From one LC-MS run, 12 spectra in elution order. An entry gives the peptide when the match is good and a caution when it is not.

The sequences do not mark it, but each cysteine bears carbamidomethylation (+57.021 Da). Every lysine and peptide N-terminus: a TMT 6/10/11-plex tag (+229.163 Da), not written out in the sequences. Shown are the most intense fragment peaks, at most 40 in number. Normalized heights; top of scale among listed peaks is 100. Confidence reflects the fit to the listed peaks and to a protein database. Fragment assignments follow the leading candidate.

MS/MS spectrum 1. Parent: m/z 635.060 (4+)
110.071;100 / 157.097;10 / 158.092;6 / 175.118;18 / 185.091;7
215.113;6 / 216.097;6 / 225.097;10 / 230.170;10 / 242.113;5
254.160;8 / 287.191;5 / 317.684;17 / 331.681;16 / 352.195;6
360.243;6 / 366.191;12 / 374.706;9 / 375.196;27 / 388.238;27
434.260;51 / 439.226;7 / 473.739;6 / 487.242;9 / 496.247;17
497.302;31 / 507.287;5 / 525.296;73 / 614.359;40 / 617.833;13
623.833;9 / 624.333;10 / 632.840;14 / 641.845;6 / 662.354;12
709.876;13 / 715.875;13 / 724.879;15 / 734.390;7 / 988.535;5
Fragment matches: 175.118 y1, 614.359 y6, 434.260 y8²⁺, 287.191 b1, 388.238 b2, 525.296 b3, 662.354 b4, 331.681 b4²⁺, 375.196 b5²⁺, 439.226 b6²⁺, 496.247 b7²⁺, 158.092 y1-NH3, 215.113 y2-NH3, 632.840 y13-H3PO4²⁺, 724.879 y15-H3PO4²⁺, 507.287 b3-H2O, 366.191 b5-H2O²⁺, 487.242 b7-H2O²⁺, 360.243 a2, 497.302 a3, 157.097 int VG, 185.091 int PS, 216.097 int SQ, 225.097 int HS, 242.113 int SPG, 254.160 int PR, 110.071 imm. H, 230.170 intact tag
Best match: GTHHSQNPSPGSSS[+79.9663]PRPSVVGR
Probability correct: 75%
Alternatives: GTHHSQNPS[+79.9663]PGSSSPRPSVVGR (prob. 15%)
The peaks do not settle the modification site.
Protein: Rotatin (RTTN, Q86VV8)

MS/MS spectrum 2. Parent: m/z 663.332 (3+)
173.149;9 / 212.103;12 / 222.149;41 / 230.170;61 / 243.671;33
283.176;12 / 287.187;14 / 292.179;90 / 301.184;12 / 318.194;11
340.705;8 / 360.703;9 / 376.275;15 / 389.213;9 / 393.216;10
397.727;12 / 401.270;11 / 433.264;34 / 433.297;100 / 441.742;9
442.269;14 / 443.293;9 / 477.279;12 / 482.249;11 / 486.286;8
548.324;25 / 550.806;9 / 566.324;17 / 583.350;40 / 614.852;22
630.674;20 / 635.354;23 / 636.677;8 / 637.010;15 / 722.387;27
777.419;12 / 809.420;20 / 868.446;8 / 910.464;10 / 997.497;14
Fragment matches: 376.275 y1, 433.297 y2, 548.324 y3, 635.354 y4, 722.387 y5, 809.420 y6, 910.464 y7, 997.497 y8, 443.293 b2, 222.149 b2²⁺, 583.350 b4-H3PO4, 292.179 b4-H3PO4²⁺, 340.705 b5-H3PO4²⁺, 397.727 b7-H3PO4²⁺, 630.674 p-H3PO4³⁺, 212.103 int PGG, 230.170 intact tag
Best match: GRAS[+79.9663]PGGVSTSSSDGK
Probability correct: 99%
Formula: C72[13C]8H137N22[15N]2O32P
Protein: Atrophin-1 (ATN1, P54259)

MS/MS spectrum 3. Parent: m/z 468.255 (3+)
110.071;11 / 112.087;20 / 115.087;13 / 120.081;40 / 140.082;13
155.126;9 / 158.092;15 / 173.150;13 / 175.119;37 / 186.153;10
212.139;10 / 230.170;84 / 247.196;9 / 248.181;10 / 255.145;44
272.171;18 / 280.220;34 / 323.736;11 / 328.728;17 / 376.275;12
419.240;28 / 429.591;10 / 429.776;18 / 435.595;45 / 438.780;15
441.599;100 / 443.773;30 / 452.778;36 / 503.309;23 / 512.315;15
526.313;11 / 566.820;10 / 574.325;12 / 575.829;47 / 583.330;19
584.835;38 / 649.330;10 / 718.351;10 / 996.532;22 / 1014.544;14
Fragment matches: 175.119 y1, 272.171 y2, 419.240 y3, 649.330 y5, 158.092 y1-NH3, 255.145 y2-NH3, 718.351 y6-H3PO4, 328.728 b2-H3PO4²⁺, 443.773 b4-H3PO4²⁺, 435.595 p-H3PO4³⁺, 112.087 imm. R-NH3, 120.081 imm. F, 230.170 intact tag
Best match: KS[+79.9663]TEFPR
Probability correct: 99%
Formula: C54[13C]8H102N13[15N]2O19P
Protein: Proliferation marker protein Ki-67 (MKI67, P46013)

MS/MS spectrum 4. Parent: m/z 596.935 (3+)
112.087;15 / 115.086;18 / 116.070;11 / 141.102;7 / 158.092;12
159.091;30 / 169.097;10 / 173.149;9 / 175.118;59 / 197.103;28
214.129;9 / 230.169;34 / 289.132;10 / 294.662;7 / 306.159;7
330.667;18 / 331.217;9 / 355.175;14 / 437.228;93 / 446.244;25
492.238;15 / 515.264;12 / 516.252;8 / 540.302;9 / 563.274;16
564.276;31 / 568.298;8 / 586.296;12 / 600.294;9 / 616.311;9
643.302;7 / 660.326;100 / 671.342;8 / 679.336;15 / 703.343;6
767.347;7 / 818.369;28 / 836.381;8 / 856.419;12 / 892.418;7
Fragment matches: 175.118 y1, 306.159 y2, 492.238 y3, 563.274 y4, 660.326 y5, 330.667 y5²⁺, 437.228 y7²⁺, 331.217 b1, 446.244 b2, 158.092 y1-NH3, 289.132 y2-NH3, 643.302 y5-NH3, 856.419 y7-NH3, 515.264 b3-H3PO4, 616.311 b4-H3PO4, 703.343 b5-H3PO4, 818.369 b6-H3PO4, 516.252 b8-H3PO4²⁺, 600.294 b10-H3PO4²⁺, 564.276 p-H3PO4³⁺, 141.102 int PA-CO, 169.097 int PA, 214.129 int GR, 355.175 int PAW, 112.087 imm. R-NH3, 159.091 imm. W, 230.169 intact tag
Best match: TDS[+79.9663]TSDGRPAWMR
Probability correct: 65%
Alternatives: TDSTS[+79.9663]DGRPAWMR (prob. 15%); TDST[+79.9663]SDGRPAWMR (prob. 15%)
The peaks do not settle the modification site.
Protein: Cytoplasmic dynein 1 heavy chain 1 (DYNC1H1, Q14204)

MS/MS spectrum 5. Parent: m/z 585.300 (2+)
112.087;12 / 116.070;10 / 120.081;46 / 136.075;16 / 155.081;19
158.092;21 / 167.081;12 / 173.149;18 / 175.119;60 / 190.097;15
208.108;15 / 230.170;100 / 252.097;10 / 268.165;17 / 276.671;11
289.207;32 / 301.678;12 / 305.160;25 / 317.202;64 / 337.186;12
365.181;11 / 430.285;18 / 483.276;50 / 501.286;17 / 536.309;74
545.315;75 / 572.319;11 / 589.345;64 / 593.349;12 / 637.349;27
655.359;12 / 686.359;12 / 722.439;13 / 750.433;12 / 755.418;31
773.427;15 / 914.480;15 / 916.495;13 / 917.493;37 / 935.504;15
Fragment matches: 175.119 y1, 589.345 y5, 317.202 b1, 158.092 y1-NH3, 305.160 y2-NH3, 572.319 y5-NH3, 755.418 y7-H3PO4, 483.276 b3-H3PO4, 637.349 b5-H3PO4, 750.433 b6-H3PO4, 289.207 a1, 536.309 p-H3PO4²⁺, 155.081 int PG, 268.165 int PGL, 112.087 imm. R-NH3, 120.081 imm. F, 230.170 intact tag
Best match: SPS[+79.9663]PGLFR
Probability correct: 98%
Formula: C47[13C]4H82N12[15N]O16P
Protein: Claspin (CLSPN, Q9HAW4)

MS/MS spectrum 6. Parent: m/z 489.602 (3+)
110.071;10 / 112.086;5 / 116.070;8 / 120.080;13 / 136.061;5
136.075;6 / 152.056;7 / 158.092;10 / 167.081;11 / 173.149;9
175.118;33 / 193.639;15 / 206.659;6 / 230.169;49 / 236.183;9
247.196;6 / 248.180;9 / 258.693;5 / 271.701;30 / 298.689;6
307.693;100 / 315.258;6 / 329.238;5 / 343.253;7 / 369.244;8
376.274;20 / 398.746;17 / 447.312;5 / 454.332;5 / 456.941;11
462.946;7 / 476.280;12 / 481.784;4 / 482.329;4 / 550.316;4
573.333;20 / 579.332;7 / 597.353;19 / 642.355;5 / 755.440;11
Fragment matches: 175.118 y1, 476.280 y4, 573.333 y5, 193.639 b1²⁺, 307.693 b3²⁺, 158.092 y1-NH3, 642.355 y6-H3PO4, 755.440 y7-H3PO4, 482.329 b2-NH3, 597.353 b3-NH3, 298.689 b3-H2O²⁺, 398.746 b5-H3PO4²⁺, 456.941 p-H3PO4³⁺, 112.086 imm. R-NH3, 230.169 intact tag
Best match: RIDIS[+79.9663]PSTLR
Probability correct: 99%
Formula: C57[13C]4H109N17[15N]O21P
Protein: Bcl-2-associated transcription factor 1 (BCLAF1, Q9NYF8)

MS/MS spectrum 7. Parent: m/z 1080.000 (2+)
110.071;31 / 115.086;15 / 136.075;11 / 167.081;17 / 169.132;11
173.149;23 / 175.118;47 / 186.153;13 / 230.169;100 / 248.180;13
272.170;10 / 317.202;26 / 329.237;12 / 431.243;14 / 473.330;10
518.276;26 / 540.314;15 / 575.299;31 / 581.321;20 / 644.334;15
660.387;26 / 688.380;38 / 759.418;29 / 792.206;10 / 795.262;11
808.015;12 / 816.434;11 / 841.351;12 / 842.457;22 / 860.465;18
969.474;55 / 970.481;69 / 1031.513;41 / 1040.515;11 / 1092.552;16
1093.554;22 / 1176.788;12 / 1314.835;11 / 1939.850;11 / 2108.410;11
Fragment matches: 175.118 y1, 644.334 y6, 969.474 y9, 317.202 b1, 431.243 b2, 518.276 b3, 575.299 b4, 688.380 b5, 759.418 b6, 860.465 b7, 842.457 b7-H2O, 1092.552 b9-H3PO4, 660.387 a5, 136.075 imm. Y, 230.169 intact tag, 1093.554 b9-H3PO4 M+1
Best match: SNSGLATYS[+79.9663]PPMGPVSER
Probability correct: 90%
Formula: C86[13C]4H145N23[15N]O33PS
Protein: Neurofibromin (NF1, P21359)

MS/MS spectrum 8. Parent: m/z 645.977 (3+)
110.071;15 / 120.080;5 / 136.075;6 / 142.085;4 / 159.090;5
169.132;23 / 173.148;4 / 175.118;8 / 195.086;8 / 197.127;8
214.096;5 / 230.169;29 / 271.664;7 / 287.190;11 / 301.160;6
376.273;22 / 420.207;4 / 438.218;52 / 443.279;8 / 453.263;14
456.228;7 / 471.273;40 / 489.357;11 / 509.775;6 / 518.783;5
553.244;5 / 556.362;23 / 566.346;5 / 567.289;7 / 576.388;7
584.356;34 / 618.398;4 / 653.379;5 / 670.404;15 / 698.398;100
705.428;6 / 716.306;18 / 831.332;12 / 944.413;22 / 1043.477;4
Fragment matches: 175.118 y1, 287.190 b1, 471.273 b3, 584.356 b4, 698.398 b5, 301.160 y3-H3PO4, 438.218 y4-H3PO4, 553.244 y5-H3PO4, 716.306 y6-H3PO4, 831.332 y7-H3PO4, 944.413 y8-H3PO4, 1043.477 y9-H3PO4, 453.263 b3-H2O, 566.346 b4-H2O, 443.279 a3, 556.362 a4, 670.404 a5, 169.132 int PV-CO, 195.086 int HG, 197.127 int PV, 110.071 imm. H, 136.075 imm. Y, 230.169 intact tag
Best match: GPSLNPVLDYDHGS[+79.9663]R
Probability correct: 99%
Formula: C78[13C]4H128N22[15N]O29P
Protein: Matrin-3 (MATR3, P43243)

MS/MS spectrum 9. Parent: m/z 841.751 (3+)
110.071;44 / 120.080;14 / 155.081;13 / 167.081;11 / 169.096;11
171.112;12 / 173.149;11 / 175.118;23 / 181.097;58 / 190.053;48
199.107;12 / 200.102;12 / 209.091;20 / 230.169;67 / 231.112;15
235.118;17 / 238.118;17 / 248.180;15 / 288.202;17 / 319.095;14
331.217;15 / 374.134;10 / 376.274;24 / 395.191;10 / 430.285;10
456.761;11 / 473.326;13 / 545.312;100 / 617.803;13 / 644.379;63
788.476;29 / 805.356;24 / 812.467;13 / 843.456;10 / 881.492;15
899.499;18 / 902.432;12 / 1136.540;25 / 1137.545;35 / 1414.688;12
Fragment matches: 175.118 y1, 288.202 y2, 902.432 y7, 1136.540 y9, 331.217 b1, 430.285 b2, 545.312 b3, 644.379 b4, 812.467 b6, 899.499 b7, 881.492 b7-H2O, 110.071 imm. H, 230.169 intact tag, 1137.545 y9 M+1
Best match: TVDVPASLPT[+79.9663]PPHNNQEELR
Probability correct: 95%
Formula: C103[13C]4H173N29[15N]O38P
Protein: Histone-lysine N-methyltransferase 2C (KMT2C, Q8NEZ4)

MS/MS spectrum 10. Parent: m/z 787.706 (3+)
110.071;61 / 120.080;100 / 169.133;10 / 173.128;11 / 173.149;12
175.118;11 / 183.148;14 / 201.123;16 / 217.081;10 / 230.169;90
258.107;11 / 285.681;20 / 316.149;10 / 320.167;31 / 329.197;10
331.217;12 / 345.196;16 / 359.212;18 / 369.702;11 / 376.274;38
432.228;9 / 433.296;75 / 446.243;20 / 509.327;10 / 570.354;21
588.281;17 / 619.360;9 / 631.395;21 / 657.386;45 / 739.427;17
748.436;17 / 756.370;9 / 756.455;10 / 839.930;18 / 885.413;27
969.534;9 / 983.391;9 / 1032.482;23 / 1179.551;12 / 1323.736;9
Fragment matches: 376.274 y1, 433.296 y2, 570.354 y3, 285.681 y3²⁺, 657.386 y4, 329.197 y4²⁺, 756.455 y5, 359.212 b1, 446.243 b2, 983.391 b7, 739.427 y5-NH3, 756.370 b6-H3PO4, 885.413 b7-H3PO4, 1032.482 b8-H3PO4, 1179.551 b9-H3PO4, 331.217 a1, 217.081 int SE, 258.107 int QE, 110.071 imm. H, 120.080 imm. F, 230.169 intact tag
Best match: ESPGS[+79.9663]SEFFQEAVSHGK
Probability correct: 50%
Alternatives: ESPGSS[+79.9663]EFFQEAVSHGK (prob. 35%)
The peaks do not settle the modification site.
Protein: Mesoderm induction early response protein 1 (MIER1, Q8N108)

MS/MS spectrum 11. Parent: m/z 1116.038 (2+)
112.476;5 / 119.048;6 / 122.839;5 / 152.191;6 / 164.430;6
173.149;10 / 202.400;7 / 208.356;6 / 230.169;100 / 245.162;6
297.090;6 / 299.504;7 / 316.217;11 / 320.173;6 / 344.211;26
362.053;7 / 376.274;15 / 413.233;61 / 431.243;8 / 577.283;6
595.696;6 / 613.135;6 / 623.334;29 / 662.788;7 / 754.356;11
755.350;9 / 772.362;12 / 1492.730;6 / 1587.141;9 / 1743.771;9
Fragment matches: 376.274 y1, 623.334 y3, 344.211 b1, 431.243 b2, 772.362 b5, 413.233 b2-H2O, 754.356 b5-H2O, 316.217 a1, 230.169 intact tag
Best match: NSPEDLGLSLT[+79.9663]GDSCK
Probability correct: 45%
Alternatives: NSPEDLGLS[+79.9663]LTGDSCK (prob. 45%)
The peaks do not settle the modification site.
Protein: TP53-binding protein 1 (TP53BP1, Q12888)

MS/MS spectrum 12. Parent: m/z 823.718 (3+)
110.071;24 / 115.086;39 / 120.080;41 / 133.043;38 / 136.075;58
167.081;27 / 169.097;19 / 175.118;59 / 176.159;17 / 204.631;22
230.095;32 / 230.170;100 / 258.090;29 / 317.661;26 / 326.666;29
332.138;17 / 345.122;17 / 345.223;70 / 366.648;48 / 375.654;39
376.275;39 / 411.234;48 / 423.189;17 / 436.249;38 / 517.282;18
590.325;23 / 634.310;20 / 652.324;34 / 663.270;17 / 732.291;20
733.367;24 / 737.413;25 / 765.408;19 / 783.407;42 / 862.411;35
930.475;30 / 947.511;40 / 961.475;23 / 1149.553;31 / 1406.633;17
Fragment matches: 175.118 y1, 345.223 y3, 733.367 y6, 862.411 y7, 961.475 y8, 1149.553 y10, 1406.633 y12, 663.270 b3, 332.138 b3²⁺, 375.654 b4²⁺, 436.249 b2-H3PO4, 652.324 b4-H3PO4, 732.291 b4-H2O, 326.666 b4-H3PO4²⁺, 366.648 b4-H2O²⁺, 765.408 b5-H3PO4, 423.189 b5-H2O²⁺, 230.095 int PC-CO, 258.090 int PC, 345.122 int SPC, 110.071 imm. H, 133.043 imm. C(cam), 230.170 intact tag
Best match: S[+79.9663]HESLLSPCSTVECLDLGR
Probability correct: 99%
Formula: C96[13C]4H167N27[15N]O38PS2
Protein: Ras GTPase-activating protein nGAP (RASAL2, Q9UJF2)

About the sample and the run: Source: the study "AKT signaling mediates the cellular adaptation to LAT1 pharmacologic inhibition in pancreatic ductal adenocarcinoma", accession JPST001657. Taxon: Homo sapiens. Digestion: trypsin. The measurements were made on Q Exactive.